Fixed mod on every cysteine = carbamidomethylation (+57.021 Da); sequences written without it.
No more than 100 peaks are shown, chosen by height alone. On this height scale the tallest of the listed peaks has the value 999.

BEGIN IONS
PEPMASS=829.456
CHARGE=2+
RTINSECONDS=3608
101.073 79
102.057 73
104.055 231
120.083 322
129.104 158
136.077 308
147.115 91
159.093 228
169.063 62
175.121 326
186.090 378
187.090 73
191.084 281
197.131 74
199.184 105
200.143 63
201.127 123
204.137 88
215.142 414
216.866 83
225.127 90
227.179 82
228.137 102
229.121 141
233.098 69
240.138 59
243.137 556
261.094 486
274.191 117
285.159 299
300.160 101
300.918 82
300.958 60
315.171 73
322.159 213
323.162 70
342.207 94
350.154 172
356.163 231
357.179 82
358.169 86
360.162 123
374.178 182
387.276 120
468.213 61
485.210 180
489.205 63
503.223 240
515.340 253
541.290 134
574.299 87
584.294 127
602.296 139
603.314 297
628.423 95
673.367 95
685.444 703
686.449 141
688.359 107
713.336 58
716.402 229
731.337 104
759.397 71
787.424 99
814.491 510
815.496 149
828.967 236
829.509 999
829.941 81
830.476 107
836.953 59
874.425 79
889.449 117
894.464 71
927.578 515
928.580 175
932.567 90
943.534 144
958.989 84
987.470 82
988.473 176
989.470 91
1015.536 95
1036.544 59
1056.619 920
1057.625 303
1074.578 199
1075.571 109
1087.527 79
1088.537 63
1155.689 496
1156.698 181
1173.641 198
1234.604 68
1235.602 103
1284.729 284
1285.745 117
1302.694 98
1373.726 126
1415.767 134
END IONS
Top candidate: ELMEVELEGIQLVR, probability 99%
Modifications: none; Chemical formula: C72H124N18O24S; Calculated monoisotopic mass: 1656.8757 Da; Bond coverage: 12 of 13; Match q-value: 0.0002; From protein: GNAT family N-acetyltransferase (RAK27_13185, A0AAW9K1J9); Taxon: Carnobacterium maltaromaticum; Stretches of unproven order: E1-L2
Fragment annotation: y1 = 175.121; y2 = 274.191; y3 = 387.276; y4 = 515.340; y5 = 628.423; y6 = 685.444; y7 = 814.491; y8 = 927.578; y9 = 1056.619; y10 = 1155.689; y11 = 1284.729; y12 = 1415.767; b2 = 243.137; b3 = 374.178; b4 = 503.223; b5 = 602.296; b6 = 731.337; b2-18 = 225.127; b3-18 = 356.163; b4-18 = 485.210; b6-18 = 713.336; a1 = 102.057; a2 = 215.142; a5 = 574.299; EV-28 internal = 201.127; EV internal = 229.121; ME-28 internal = 233.098; ME internal = 261.094; LEG internal = 300.160; VEL internal = 342.207; EVE internal = 358.169; MEV internal = 360.162; MEVE internal = 489.205; immonium Q = 101.073; immonium M = 104.055; y6+i = 686.449; y7+i = 815.496; y8+i = 928.580; y9+i = 1057.625; y10+i = 1156.698

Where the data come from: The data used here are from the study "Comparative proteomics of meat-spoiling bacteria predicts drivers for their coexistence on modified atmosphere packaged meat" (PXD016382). Sample details: material: bacterial cells; medium: meat simulation medium; time: exponential growth phase. Digestion was done with trypsin. Setup: Q Exactive HF-X, HCD.